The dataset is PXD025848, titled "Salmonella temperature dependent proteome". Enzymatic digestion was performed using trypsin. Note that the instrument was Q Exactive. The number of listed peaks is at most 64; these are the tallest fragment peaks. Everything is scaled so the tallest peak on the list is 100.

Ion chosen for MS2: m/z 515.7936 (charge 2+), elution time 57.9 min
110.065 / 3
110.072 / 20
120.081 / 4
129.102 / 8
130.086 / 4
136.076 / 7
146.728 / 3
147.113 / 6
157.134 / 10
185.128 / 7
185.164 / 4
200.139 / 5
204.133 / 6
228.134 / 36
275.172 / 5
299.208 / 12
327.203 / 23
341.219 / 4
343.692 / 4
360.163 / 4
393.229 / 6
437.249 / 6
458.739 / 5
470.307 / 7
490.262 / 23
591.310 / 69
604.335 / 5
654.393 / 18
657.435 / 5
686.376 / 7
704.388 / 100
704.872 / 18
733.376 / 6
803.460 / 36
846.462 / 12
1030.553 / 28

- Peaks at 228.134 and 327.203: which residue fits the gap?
  The gap is 99.069, which matches valine (V), residue mass 99.068.

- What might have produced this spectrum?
  GGIVLTGSAAGK
Reliability: fairly confident

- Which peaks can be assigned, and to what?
  147.113 (y1), 204.133 (y2), 275.172 (y3), 490.262 (y6), 591.310 (y7), 704.388 (y8), 803.460 (y9), 228.134 (b3), 327.203 (b4), 129.102 (y1-H2O), 130.086 (y1-NH3), 343.692 (y8-H2O++), 393.229 (y9-H2O++), 200.139 (a3), 299.208 (a4)

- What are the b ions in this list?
  b3 and b4.

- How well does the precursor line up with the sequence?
  Against the calculated m/z of 515.7982, the error is -8.9 ppm.

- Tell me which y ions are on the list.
  y1, y2, y3, y6, y7, y8 and y9.